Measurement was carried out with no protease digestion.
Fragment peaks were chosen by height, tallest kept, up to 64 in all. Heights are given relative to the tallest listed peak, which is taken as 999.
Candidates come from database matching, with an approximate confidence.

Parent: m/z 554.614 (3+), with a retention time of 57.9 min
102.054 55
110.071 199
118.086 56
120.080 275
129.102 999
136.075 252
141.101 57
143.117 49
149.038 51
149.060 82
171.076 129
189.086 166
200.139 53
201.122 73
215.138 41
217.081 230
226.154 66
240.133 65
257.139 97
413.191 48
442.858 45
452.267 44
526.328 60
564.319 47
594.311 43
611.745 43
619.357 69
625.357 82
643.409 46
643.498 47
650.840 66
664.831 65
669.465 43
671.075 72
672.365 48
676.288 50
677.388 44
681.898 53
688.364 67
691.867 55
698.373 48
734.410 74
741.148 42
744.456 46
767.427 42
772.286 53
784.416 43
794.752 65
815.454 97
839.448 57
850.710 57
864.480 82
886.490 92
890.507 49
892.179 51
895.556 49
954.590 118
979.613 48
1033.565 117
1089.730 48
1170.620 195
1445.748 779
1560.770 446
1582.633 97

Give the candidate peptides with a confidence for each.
{"TDAGFHFAGDGKLGGIV": "near certain, 99%"}

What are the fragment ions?
110.071: imm H; 118.086: y(1); 120.080: imm F; 189.086: a(2); 217.081: b(2); 413.191: int(AGFH); 643.409: y(7); 650.840: y(13)-17(2+); 815.454: y(9); 886.490: y(10); 1033.565: y(11); 1170.620: y(12); 1445.748: y(15); 1560.770: y(16)

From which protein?
Integrin beta-1 (ITGB1, P53712), residues 278 to 294.

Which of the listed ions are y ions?
y1, y7, y9, y10, y11, y12, y15 and y16.